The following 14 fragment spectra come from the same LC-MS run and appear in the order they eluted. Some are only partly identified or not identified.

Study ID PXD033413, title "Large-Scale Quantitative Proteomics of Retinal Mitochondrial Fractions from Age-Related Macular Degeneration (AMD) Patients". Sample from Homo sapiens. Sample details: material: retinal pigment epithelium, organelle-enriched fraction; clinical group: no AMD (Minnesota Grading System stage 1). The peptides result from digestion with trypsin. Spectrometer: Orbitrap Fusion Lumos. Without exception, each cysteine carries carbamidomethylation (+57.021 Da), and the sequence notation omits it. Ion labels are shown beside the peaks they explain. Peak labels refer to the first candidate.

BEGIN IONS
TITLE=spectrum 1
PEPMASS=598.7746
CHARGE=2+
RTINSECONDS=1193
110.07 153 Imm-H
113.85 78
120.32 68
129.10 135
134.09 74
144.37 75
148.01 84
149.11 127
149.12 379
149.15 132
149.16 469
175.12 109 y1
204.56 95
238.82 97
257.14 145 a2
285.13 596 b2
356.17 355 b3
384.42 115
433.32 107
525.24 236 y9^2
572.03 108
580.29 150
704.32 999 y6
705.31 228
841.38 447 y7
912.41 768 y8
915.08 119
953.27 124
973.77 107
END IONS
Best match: FHAHPESSER - high, 99%

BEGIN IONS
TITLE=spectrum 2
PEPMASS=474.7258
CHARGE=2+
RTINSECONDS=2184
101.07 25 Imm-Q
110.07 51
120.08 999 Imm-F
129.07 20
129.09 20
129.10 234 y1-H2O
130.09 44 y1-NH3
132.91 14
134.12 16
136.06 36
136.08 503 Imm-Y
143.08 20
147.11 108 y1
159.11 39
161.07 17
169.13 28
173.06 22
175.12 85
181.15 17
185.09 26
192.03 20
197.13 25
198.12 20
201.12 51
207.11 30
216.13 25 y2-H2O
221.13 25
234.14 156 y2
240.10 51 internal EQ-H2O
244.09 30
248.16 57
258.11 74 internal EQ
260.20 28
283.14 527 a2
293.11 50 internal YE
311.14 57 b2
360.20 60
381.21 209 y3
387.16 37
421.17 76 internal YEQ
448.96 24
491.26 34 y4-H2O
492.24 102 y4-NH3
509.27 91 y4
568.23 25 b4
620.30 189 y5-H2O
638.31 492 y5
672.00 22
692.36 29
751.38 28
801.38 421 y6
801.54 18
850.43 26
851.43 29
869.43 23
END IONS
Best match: FYEQFSK - high, 99%

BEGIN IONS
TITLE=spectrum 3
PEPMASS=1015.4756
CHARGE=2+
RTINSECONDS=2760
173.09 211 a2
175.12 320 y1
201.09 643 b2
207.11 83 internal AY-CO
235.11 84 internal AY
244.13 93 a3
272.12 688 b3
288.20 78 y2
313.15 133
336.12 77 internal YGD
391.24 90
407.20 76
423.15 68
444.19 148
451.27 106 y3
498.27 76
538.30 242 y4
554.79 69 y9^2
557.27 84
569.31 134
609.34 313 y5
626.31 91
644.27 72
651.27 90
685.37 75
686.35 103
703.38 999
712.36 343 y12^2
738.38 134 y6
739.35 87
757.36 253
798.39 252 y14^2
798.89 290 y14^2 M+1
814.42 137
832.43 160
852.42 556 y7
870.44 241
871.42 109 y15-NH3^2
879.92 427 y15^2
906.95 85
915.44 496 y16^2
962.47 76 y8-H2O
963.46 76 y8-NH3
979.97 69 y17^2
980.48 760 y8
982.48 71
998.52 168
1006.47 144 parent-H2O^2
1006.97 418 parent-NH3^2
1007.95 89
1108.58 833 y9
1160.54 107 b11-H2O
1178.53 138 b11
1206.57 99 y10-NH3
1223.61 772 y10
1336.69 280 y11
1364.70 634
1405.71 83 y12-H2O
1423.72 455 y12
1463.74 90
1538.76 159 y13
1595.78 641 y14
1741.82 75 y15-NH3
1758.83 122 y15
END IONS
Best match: AEAYGDSLDKQNEASYLR - high, 99%

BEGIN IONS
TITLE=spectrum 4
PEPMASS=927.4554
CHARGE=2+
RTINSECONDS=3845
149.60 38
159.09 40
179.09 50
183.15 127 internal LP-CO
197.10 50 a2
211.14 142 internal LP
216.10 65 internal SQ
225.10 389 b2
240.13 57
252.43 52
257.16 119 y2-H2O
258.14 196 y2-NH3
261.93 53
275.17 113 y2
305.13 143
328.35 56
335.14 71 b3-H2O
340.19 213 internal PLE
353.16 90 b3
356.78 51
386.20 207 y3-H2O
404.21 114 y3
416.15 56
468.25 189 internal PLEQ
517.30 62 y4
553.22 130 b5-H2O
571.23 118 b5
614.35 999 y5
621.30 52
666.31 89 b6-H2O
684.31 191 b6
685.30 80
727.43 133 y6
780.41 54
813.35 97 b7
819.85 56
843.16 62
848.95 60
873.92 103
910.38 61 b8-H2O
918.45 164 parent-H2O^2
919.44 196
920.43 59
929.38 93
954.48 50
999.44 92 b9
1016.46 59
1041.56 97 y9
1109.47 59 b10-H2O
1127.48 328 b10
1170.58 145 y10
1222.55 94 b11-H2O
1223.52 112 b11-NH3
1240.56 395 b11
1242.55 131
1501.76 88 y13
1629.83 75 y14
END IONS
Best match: HSQSMIEDAQLPLEQK - high, 99%

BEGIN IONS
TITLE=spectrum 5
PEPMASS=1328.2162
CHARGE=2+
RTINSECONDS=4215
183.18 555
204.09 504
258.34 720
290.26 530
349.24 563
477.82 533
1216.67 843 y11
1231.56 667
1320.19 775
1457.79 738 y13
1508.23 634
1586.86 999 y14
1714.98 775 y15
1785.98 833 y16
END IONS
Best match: DVEKGELVAKEIQTTTGNQQVLVR - low, 60%; or something unlisted - low, 40%

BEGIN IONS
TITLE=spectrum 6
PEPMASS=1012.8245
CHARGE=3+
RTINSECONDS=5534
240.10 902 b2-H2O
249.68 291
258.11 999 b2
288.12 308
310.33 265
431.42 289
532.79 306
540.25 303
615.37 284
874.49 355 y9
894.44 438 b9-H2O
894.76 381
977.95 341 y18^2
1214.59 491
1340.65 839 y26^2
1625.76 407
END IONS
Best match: EQVPSLGSNVACGLAYTDYHKAAMGLGAR - low, 60%; or something unlisted - low, 40%

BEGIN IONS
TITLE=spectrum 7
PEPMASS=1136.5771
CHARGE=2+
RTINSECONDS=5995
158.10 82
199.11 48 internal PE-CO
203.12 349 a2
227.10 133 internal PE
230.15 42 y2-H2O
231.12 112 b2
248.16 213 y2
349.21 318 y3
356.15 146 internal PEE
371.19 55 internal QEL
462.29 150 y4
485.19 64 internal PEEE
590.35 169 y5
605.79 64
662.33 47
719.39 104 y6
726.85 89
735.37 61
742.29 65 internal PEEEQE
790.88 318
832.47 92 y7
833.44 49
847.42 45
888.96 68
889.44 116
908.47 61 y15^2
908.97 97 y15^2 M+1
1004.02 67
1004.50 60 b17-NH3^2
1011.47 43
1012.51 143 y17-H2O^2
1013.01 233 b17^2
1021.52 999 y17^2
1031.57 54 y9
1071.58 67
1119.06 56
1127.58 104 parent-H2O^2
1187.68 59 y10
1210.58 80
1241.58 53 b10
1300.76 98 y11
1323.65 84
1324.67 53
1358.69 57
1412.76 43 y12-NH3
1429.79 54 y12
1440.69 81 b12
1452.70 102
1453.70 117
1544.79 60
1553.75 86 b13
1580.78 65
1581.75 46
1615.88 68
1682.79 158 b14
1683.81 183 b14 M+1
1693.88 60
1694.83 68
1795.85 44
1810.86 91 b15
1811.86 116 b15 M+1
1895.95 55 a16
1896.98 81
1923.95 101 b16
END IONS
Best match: MVPEEEQELRAQLEQLTTK - high, 99%

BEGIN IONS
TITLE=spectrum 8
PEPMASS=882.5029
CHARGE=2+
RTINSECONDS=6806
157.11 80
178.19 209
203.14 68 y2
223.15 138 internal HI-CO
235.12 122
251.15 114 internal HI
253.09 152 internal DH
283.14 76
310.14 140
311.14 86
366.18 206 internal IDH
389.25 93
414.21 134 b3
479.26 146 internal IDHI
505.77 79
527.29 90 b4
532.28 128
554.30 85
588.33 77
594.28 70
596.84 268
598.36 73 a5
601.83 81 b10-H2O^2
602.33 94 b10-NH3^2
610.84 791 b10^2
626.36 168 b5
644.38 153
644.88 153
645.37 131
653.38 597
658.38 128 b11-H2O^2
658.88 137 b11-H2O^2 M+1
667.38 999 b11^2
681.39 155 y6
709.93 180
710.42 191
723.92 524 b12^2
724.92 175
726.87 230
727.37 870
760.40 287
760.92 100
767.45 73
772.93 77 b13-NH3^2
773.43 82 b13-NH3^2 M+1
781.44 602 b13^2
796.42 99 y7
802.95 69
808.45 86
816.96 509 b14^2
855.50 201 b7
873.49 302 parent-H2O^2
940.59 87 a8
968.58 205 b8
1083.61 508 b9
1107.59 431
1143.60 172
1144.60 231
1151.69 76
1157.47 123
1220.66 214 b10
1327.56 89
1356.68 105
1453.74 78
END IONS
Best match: RQELVTKIDHILDAL - high, 99%

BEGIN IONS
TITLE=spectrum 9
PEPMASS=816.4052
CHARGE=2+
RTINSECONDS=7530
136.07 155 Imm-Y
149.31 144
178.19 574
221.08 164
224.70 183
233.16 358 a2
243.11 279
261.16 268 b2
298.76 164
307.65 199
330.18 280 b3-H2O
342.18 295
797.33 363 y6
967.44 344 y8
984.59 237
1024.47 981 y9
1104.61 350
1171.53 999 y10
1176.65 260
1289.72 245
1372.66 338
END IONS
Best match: FLSLFGGIYENESR - fairly high, 90%

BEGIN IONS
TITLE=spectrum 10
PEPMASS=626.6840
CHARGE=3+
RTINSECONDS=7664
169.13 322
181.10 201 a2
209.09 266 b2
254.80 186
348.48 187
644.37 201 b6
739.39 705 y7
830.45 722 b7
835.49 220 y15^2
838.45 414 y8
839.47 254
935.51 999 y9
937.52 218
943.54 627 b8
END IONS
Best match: [Gln->pyro-Glu]-QPPPLKWLPVGPHIMGK - fairly high, 90%

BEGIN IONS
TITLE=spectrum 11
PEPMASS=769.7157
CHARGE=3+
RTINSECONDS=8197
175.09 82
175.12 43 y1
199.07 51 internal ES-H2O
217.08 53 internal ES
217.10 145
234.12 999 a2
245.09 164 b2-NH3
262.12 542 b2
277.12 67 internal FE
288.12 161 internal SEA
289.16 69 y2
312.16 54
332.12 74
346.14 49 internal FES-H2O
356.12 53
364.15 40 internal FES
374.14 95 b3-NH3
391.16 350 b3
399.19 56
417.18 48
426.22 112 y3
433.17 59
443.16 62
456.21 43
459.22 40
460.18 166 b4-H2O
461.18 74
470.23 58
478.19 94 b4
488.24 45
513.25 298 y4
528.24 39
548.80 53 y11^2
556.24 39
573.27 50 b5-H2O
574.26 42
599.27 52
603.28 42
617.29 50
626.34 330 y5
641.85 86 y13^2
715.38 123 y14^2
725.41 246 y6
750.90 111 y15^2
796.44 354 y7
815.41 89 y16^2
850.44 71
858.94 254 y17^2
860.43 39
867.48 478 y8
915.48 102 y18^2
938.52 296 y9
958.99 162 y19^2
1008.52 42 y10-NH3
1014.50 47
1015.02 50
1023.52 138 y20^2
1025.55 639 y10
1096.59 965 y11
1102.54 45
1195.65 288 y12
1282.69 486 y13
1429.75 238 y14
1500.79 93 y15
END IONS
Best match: NFESLSEAFSVASAAAVLSHNR - high, 99%

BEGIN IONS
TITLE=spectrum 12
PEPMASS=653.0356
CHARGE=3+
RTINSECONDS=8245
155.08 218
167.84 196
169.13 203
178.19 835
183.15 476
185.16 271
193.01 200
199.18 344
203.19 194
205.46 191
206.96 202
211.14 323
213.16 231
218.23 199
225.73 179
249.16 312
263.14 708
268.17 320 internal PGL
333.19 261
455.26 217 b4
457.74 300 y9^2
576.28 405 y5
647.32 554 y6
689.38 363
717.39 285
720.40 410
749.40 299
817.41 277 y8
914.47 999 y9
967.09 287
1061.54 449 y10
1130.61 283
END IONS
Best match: MPILISKIFPGLAADQSR - fairly high, 90%

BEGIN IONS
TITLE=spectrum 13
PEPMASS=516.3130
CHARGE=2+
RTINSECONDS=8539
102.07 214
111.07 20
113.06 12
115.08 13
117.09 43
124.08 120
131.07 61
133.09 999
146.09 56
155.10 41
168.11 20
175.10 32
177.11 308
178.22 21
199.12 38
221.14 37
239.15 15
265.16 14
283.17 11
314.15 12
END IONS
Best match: QAAALSKSKK - low, 60%; or something unlisted - low, 40%

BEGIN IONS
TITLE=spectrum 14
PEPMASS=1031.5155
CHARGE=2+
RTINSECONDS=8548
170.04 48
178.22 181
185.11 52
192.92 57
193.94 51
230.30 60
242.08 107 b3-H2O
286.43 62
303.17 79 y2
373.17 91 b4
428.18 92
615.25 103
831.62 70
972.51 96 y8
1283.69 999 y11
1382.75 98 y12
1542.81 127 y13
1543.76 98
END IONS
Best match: DSGLFCVPLTALLEQDQR - fairly high, 90%